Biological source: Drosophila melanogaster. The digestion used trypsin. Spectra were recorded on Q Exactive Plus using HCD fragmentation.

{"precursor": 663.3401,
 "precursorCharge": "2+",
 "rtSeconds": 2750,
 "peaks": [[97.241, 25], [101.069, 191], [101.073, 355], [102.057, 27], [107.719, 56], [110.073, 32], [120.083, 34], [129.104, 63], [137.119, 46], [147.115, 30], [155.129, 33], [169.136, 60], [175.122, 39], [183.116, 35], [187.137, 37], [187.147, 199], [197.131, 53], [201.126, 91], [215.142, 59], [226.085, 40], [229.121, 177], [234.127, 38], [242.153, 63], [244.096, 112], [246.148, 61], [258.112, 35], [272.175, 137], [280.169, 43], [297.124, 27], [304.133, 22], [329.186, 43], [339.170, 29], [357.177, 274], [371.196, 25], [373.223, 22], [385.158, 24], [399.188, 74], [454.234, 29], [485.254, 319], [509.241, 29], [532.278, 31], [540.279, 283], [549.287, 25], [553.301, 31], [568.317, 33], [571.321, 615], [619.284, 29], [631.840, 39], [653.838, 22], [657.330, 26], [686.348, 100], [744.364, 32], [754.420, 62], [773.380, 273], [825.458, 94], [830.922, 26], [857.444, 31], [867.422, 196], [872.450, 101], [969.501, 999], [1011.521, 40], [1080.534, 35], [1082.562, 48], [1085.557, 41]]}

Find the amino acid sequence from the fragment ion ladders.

The precursor's neutral mass is 1324.666 Da, given m/z 663.3401 and charge 2+.

y series, C-terminal residue first, counted from water plus a proton (19.018):
y1 175.122: +156.104 = R
y2 272.175: +97.053 = P
y3 373.223: +101.048 = T
y5 571.321: +198.098 = a gap that may be P + T (this step gives no order)
y6 686.348: +115.027 = D
y7 773.380: +87.032 = S
y8 872.450: +99.070 = V
y9 969.501: +97.051 = P
Step from the final y ion to the whole peptide (MH+): 356.17 = a gap, not read here

Reading from the N-terminal end, the b series starts at a proton (1.007):
b2 229.121: +228.114 = a gap that may be D + L/I, or E + V (this step gives no order)
b3 357.177: +128.056 = Q
b4 454.234: +97.057 = P
b5 553.301: +99.067 = V

Partial sequence: [228.114 Da]QPVSD[198.098 Da]TPR.

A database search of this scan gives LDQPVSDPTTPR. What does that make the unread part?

228.114 = LD (calculated 228.111)
198.098 = PT (calculated 198.100)
The peptide's calculated mass is 1324.662 Da.

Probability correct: 99%
Matched peaks: [(969.501, "y9"), (571.321, "y5"), (485.254, "y9 2+"), (540.279, "y10-H2O 2+"), (357.177, "b3"), (773.380, "y7"), (229.121, "b2"), (272.175, "y2"), (244.096, "DQ internal"), (872.450, "y8"), (686.348, "y6"), (201.126, "a2"), (399.188, "PVSD internal"), (169.136, "PV-CO internal"), (197.131, "PV internal"), (329.186, "a3"), (175.122, "y1"), (1080.534, "y10-NH3"), (553.301, "b5"), (454.234, "b4"), (339.170, "b3-H2O"), (549.287, "y10 2+"), (373.223, "y3")]